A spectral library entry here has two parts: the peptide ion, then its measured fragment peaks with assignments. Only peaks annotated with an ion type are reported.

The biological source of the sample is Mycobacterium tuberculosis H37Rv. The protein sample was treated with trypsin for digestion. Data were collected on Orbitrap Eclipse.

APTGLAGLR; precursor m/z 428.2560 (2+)
141.10 264 a(2)
158.09 80 y(1)-NH3
169.10 171 b(2)
175.12 382 y(1)
238.12 47 PTG-H2O internal
242.15 38 a(3)
256.13 37 PTG internal
288.20 33 y(2)
335.21 35 y(7)-H2O²⁺
345.22 117 y(3)
355.23 191 LAGL internal
392.74 240 y(8)²⁺
416.26 330 y(4)
529.35 136 y(5)
586.37 659 y(6)
669.40 56 y(7)-H2O
687.42 999 y(7)
784.47 110 y(8)
Probability: 99%

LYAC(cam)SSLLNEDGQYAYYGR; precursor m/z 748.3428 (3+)
136.08 360 imm(Y)
158.09 68 y(1)-NH3
175.12 216 y(1)
232.14 89 y(2)
249.16 152 a(2)
277.16 126 b(2)
378.18 91 y(3)-NH3
395.20 193 y(3)
558.27 335 y(4)
629.31 499 y(5)
792.38 999 y(6)
920.44 119 y(7)
960.43 79 y(8)-NH3
977.46 161 y(8)
1092.48 189 y(9)
Probability: 99%